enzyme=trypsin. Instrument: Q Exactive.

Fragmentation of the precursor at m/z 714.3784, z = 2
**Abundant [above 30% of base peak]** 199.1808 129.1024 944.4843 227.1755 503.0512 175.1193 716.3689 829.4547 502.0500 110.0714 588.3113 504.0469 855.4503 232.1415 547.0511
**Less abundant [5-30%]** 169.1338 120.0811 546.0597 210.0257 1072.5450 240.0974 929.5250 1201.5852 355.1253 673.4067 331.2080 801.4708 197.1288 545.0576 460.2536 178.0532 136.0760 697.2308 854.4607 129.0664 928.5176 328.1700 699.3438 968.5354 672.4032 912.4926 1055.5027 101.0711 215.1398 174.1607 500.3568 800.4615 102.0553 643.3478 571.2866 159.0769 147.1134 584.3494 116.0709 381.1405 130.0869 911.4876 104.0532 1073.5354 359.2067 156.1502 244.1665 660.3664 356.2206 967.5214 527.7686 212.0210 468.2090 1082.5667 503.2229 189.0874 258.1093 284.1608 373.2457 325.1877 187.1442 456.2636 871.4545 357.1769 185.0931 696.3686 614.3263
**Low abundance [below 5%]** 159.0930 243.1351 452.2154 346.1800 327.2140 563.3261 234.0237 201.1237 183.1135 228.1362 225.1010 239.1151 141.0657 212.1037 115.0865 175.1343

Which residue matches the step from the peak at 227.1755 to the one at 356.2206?
Measured gap 129.0451 versus residue mass 129.0426: a match to glutamate (E).

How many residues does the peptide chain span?
Peptide length = 12 residues.

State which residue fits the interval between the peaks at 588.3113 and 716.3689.
Measured gap 128.0576 versus residue mass 128.0586: a match to glutamine (Q).

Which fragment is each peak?
101.0711 is imm Q; 102.0553 is imm E; 175.1193 is y1; 199.1808 is a2; 227.1755 is b2; 232.1415 is y2; 331.2080 is y3; 356.2206 is b3; 357.1769 is int. QDL; 460.2536 is y4; 527.7686 is y9-H2O++; 571.2866 is y5-NH3; 588.3113 is y5; 699.3438 is y6-NH3; 716.3689 is y6; 829.4547 is y7; 944.4843 is y8; 1055.5027 is y9-NH3; 1072.5450 is y9; 1201.5852 is y10

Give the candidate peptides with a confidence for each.
LLEQDLQQEVGR (confidence 99%)

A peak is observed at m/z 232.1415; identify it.
The peak at m/z 232.1415 is y2: the last 2 residues (GR), charge 1+.

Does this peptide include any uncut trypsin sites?
None present.